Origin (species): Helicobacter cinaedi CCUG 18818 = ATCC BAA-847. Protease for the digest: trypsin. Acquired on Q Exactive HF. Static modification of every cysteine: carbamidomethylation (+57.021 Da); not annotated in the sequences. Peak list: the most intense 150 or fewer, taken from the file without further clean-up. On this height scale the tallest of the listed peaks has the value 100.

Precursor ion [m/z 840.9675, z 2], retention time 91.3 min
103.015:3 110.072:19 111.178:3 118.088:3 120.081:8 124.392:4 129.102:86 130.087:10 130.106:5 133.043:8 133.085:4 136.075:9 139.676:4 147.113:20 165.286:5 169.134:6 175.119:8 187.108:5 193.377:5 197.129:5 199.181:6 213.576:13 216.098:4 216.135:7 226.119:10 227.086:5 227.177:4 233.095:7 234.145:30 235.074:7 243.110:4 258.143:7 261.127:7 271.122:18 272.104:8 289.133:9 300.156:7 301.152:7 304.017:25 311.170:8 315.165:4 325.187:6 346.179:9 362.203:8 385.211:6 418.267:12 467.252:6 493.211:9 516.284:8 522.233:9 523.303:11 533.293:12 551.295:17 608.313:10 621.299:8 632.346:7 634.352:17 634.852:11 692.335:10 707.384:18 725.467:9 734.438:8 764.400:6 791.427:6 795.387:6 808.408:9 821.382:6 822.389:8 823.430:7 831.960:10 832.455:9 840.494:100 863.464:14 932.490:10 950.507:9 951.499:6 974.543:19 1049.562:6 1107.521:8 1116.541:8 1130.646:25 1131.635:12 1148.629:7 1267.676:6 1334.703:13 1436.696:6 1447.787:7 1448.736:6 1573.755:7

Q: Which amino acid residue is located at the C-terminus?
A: Lysine, i.e. K.

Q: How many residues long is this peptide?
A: 18 residues.

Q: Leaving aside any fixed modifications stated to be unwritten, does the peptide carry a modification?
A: Yes (deamidation on N14).

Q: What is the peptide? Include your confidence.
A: VSGGLHGVGVSVVN(+0.98)ALSK [very high]

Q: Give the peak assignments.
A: imm. H 110.072, y1-H2O 129.102, y1-NH3 130.087, y1-H2O isotope 130.106, y1 147.113, b2 187.108, a3 216.135, b3-H2O 226.119, y2 234.145, int N(+0.98)AL 300.156, b4 301.152, int SGGL 315.165, y4 418.267, b12-H2O^2+ 516.284, y5 533.293, b6 551.295, b7 608.313, b14^2+ 632.346, y13^2+ 634.352, y13^2+ isotope 634.852, b8 707.384, b9 764.400, y17^2+ 791.427, precursor-H2O^2+ 831.960, precursor-H2O^2+ isotope 832.455, b10 863.464, b11-H2O 932.490, b11 950.507, y10 974.543, b12 1049.562, y12 1130.646, b13 1148.629, y13 1267.676, b15 1334.703, b16 1447.787

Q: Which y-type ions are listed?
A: y1, y2, y4, y5, y10, y12, y13 and y17.

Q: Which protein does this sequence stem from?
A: DNA gyrase subunit B (gyrB, A0AAI8QI99), residues 111 to 128.

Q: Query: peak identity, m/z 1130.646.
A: Ion y12 is the peak at m/z 1130.646: the last 12 residues (GVGVSVVNALSK), charge 1+.

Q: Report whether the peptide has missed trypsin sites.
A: No site was missed.